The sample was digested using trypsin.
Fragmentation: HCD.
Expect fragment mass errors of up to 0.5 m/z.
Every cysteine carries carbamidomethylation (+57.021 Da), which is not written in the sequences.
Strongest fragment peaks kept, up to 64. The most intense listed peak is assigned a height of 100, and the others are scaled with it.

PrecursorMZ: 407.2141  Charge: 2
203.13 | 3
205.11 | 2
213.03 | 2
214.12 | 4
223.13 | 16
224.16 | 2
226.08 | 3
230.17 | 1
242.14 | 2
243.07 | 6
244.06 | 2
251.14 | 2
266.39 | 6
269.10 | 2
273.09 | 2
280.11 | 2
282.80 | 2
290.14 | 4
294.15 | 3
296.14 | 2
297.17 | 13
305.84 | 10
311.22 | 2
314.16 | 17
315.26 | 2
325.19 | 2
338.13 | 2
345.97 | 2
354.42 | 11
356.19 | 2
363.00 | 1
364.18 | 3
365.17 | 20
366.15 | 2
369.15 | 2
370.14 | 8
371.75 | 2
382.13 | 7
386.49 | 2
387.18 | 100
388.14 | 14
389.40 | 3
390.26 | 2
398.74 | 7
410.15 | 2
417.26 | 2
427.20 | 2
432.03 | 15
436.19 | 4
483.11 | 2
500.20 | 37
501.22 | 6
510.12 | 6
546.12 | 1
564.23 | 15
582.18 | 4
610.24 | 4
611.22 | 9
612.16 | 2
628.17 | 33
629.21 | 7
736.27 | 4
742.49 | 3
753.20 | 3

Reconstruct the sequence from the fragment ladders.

Precursor m/z 407.2141, charge 2+, neutral mass 812.414 Da.

y ladder, starting at 19.018 for water plus a proton, read from the C-terminus:
y2 290.14: +271.12 = a gap that may be D + R (this step gives no order)
y3 387.18: +97.04 = P
y4 500.20: +113.02 = L/I
y5 628.17: +127.97 = K/Q
y6 742.49: +114.32 = N
From the final y ion to the full peptide (MH+): 70.93 = A

The steps fix AN(K/Q)LP<271.12>, where a mass stands for residues that they leave open. Mass does not tell L from I, so L stands for either.

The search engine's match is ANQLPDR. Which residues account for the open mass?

DR weighs 271.128, for the gap of 271.12.
The whole peptide comes to 812.414 Da, against 812.414 measured.

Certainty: confident
Peak labels:
290.14	y2
297.17	b3-NH3
305.84	y5-H2O++
314.16	b3
370.14	y3-NH3
387.18	y3
388.14	y3 isotope
500.20	y4
501.22	y4 isotope
610.24	y5-H2O
611.22	y5-NH3 or a6
628.17	y5
629.21	y5 isotope
742.49	y6